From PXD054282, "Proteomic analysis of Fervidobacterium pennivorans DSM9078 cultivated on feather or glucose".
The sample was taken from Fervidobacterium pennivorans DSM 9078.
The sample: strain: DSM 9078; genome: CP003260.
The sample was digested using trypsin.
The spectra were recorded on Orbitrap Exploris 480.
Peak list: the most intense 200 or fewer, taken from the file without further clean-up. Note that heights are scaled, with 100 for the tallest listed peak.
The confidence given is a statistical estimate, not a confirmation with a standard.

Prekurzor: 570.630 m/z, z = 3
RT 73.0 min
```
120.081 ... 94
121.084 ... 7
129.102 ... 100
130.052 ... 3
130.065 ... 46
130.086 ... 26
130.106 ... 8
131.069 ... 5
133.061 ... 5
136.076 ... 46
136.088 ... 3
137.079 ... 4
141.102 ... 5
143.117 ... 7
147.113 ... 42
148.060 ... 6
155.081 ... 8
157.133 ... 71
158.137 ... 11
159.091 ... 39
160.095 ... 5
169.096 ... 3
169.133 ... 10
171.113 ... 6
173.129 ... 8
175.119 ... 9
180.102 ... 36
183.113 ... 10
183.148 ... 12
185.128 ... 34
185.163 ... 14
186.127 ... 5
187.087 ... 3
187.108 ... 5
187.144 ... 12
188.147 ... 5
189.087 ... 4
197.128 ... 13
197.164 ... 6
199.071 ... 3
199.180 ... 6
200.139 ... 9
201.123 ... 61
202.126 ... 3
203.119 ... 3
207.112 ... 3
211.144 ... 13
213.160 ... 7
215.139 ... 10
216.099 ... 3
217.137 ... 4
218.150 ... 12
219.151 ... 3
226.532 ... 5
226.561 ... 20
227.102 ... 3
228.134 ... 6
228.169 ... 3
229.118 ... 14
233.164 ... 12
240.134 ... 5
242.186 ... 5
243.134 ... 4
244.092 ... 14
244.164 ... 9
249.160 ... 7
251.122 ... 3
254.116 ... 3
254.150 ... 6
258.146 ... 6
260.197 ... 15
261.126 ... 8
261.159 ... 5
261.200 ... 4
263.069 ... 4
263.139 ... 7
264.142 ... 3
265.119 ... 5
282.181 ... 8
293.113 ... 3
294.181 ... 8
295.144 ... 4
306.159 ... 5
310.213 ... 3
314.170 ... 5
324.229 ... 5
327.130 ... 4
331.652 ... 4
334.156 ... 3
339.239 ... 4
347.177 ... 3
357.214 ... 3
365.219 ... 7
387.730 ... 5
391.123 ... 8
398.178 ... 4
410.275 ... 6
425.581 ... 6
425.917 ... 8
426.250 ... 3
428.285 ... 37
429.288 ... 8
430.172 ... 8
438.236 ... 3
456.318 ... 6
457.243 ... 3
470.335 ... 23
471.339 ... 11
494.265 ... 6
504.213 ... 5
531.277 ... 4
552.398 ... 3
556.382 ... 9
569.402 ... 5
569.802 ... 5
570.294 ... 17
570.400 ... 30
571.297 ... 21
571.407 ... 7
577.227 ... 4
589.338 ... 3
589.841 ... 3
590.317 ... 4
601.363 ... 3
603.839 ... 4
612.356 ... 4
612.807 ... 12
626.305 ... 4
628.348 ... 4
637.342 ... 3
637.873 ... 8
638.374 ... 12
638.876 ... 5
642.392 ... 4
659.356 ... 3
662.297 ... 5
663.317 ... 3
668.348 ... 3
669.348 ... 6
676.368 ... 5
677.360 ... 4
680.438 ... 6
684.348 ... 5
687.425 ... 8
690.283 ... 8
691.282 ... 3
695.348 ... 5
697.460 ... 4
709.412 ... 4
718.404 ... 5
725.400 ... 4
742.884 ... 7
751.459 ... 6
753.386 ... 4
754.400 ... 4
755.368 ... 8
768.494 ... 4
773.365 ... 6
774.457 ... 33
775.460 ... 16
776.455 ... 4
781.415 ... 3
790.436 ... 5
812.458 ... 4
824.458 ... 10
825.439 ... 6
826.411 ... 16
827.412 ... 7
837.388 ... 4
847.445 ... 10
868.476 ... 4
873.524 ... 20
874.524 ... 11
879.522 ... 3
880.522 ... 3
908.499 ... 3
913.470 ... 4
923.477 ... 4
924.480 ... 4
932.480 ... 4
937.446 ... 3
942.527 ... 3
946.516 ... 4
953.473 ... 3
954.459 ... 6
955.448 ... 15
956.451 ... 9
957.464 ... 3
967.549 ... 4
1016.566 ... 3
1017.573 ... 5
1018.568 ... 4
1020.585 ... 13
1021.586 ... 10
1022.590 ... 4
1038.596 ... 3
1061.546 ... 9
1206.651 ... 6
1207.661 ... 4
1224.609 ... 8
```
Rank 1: LM[+15.9949]DQWFVSMKPLAK
How sure: 0.99
Elemental formula: C79H124N18O20S2
Monoisotopic mass: 1708.8681 Da
Intensity explained: 36%
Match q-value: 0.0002
Source protein: Valine--tRNA ligase (valS, H9UBI1)
Residues: 353-366
Protein's organism: Fervidobacterium pennivorans
Residues the ladder does not order: L1-M2, D3-Q4, P11-L12
Interpreted peaks:
Imm-F	120.081
Imm-F isotope	121.084
y1-H2O	129.102
y1-NH3	130.086
y1	147.113
Imm-W	159.091
Imm-W isotope	160.095
b2-CH4SO	197.128
y2-H2O	200.139
y2-NH3	201.123
y2-NH3 isotope	202.126
y2	218.150
y2 isotope	219.151
b2	261.126
PLA internal	282.181
KPL internal	339.239
SMK internal	347.177
y7 2+	387.730
y4-H2O	410.275
y4	428.285
y4 isotope	429.288
DQW internal	430.172
b4	504.213
y5	556.382
y10 2+	603.839
y11-NH3 2+	659.356
a5	662.297
y6	687.425
b5	690.283
b5 isotope	691.282
b6-CH4SO	773.365
y7	774.457
y7 isotope	775.460
y8	873.524
y8 isotope	874.524
y9	1020.585
y9 isotope	1021.586
y9 2nd isotope	1022.590
y10	1206.651
y10 isotope	1207.661